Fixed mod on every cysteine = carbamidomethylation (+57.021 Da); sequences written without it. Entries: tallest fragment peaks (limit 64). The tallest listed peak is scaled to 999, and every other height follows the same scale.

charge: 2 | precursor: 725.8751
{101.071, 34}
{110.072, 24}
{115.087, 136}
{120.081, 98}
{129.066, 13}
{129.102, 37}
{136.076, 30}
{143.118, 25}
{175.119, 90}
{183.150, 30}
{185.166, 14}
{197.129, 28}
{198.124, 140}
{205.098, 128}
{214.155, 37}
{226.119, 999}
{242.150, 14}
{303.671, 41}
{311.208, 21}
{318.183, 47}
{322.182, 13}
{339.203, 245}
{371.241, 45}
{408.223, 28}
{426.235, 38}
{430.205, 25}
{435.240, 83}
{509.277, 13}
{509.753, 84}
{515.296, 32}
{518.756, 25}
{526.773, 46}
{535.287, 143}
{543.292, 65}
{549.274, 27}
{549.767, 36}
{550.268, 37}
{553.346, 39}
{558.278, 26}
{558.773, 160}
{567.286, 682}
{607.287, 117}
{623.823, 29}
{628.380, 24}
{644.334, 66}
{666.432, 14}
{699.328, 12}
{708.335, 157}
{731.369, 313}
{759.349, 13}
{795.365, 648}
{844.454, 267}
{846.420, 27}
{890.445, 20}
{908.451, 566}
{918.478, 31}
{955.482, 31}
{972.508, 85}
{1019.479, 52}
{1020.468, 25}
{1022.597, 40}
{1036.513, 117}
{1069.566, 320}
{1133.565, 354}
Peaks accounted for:
y(1) +R 175.119
y(3) +M[Oxidation]L 435.240
y(4) +D 550.268
y(5) +G 607.287
y(6) +T 708.335
y(7) +S 795.365
y(8) +I 908.451
y(9) +Q 1036.513
y(9)^2 518.756
y(10) +P 1133.565
y(10)^2 567.286
y(11)^2 +I 623.823
b(2) +FG 205.098
b(3) +I 318.183
b(5) +PQ 543.292
b(8) +IST 844.454
y(3)-CH4SO 371.241
y(6)-CH4SO 644.334
y(7)-CH4SO 731.369
y(8)-H2O 890.445
y(9)-CH4SO 972.508
y(9)-NH3 1019.479
y(9)-H2O^2 509.753
y(10)-CH4SO 1069.566
y(10)-CH4SO^2 535.287
y(10)-H2O^2 558.278
y(10)-NH3^2 558.773
a(5) 515.296
int(PQ-CO) 198.124
int(QI-CO) 214.155
int(PQ) 226.119
int(QI) 242.150
int(IPQ) 339.203
int(PQIS) 426.235
Q immonium 101.071
F immonium 120.081
Call: FGIPQISTGDM[Oxidation]LR
ID confidence: very high
Mods: oxidation on M11
Molecular formula: C63H103N17O20S
Monoisotopic mass: 1449.7286 Da
Order not shown by the fragments: F1-G2, M11-L12

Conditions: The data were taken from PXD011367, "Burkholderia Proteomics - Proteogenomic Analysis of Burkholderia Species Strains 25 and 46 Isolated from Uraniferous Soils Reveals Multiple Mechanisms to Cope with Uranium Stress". The analysed material came from Burkholderia sp. H5.7(2011). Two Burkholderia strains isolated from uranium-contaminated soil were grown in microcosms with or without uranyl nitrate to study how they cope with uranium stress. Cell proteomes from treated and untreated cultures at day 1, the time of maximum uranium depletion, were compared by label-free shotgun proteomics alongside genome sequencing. Recorded for this sample: strain: SRS-46; genome: SAMN08567954; material: cells; treatment: untreated (no uranium); dose: 0 µM uranium; time: 1 day; medium: 4 M medium with 0.04% yeast extract. Cleavage enzyme: trypsin. Instrument used: Q Exactive.